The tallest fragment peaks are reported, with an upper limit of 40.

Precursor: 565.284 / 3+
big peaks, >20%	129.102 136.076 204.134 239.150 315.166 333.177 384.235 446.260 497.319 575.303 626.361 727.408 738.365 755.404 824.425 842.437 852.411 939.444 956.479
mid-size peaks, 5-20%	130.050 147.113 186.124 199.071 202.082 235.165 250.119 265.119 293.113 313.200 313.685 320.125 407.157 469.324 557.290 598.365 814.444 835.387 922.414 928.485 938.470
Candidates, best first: {"[Carbamidomethyl]-VRALEESNYELEGK": "70%", "another sequence or form": "30%"}
Labelled peaks:
- a1, 129.102
- imm(Y), 136.076
- y1, 147.113
- y2-H2O, 186.124
- internal-SN, 202.082
- y2, 204.134
- internal-YE-CO, 265.119
- internal-YE, 293.113
- b2, 313.200
- b5²⁺, 313.685
- y3-H2O, 315.166
- y3, 333.177
- b3, 384.235
- internal-NYE, 407.157
- y4, 446.260
- a4, 469.324
- b4, 497.319
- y5-H2O, 557.290
- y5, 575.303
- a5, 598.365
- b5, 626.361
- a6, 727.408
- y6, 738.365
- b6, 755.404
- a7, 814.444
- b7-H2O, 824.425
- y7-NH3, 835.387
- b7, 842.437
- y7, 852.411
- y8-NH3, 922.414
- a8, 928.485
- b8-H2O, 938.470
- y8, 939.444
- b8, 956.479

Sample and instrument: The biological material was derived from Trichoplusia ni. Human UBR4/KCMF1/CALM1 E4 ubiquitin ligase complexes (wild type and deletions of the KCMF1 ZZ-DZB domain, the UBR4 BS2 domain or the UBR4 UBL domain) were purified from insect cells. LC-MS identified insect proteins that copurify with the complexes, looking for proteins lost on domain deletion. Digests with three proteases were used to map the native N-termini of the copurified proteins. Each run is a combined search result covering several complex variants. Digestion of the proteins employed trypsin. The spectra come from Orbitrap Exploris 480, and fragmentation was by HCD.